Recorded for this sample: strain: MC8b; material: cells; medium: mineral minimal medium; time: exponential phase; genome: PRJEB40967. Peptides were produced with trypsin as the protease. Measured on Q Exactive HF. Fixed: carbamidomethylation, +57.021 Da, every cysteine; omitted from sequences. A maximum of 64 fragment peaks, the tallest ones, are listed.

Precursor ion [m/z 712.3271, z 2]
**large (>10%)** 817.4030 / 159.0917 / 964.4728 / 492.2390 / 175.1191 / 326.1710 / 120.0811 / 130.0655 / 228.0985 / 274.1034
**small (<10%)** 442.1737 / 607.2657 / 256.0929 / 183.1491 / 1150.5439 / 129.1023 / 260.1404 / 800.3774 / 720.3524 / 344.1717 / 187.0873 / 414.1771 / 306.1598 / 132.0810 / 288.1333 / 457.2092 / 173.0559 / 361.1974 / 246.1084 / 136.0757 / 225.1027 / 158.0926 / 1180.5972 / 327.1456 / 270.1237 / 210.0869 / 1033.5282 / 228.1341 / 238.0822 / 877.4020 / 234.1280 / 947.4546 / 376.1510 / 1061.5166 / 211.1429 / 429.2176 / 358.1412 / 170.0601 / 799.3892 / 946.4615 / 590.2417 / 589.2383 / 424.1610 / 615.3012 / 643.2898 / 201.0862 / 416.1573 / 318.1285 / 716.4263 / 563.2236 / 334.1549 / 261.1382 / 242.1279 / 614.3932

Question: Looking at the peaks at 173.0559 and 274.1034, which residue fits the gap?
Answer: Difference 101.0475, in line with threonine (T) (residue mass 101.0477).

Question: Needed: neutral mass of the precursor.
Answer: 1422.640 Da, where the mass equals 2 times (m/z − 1.00728).

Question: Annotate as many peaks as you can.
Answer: 175.1191 (y1); 361.1974 (y2); 492.2390 (y3); 607.2657 (y4); 720.3524 (y5); 964.4728 (y7); 1150.5439 (y8); 173.0559 (b2); 274.1034 (b3); 158.0926 (y1-NH3); 344.1717 (y2-NH3); 590.2417 (y4-NH3); 800.3774 (y6-NH3); 946.4615 (y7-H2O); 256.0929 (b3-H2O); 442.1737 (b4-H2O); 589.2383 (b5-H2O); 246.1084 (a3); 183.1491 (int. PI-CO); 211.1429 (int. PI); 260.1404 (int. TW-CO); 270.1237 (int. TW-H2O); 288.1333 (int. TW); 306.1598 (int. WF-CO); 318.1285 (int. MW); 326.1710 (int. PID); 334.1549 (int. WF); 457.2092 (int. PIDM); 643.2898 (int. PIDMW); 120.0811 (F immonium); 159.0917 (W immonium)

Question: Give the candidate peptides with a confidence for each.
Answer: DGTWFPIDMWR [0.99]

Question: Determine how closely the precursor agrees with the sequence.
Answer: Since the calculated m/z is 712.3268, the error works out to +0.4 ppm.

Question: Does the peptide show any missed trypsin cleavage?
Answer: Missed cleavages: none.

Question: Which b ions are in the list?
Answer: b2 and b3.

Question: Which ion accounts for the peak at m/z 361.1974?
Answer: The peak at m/z 361.1974 is y2: the last 2 residues (WR), charge 1+.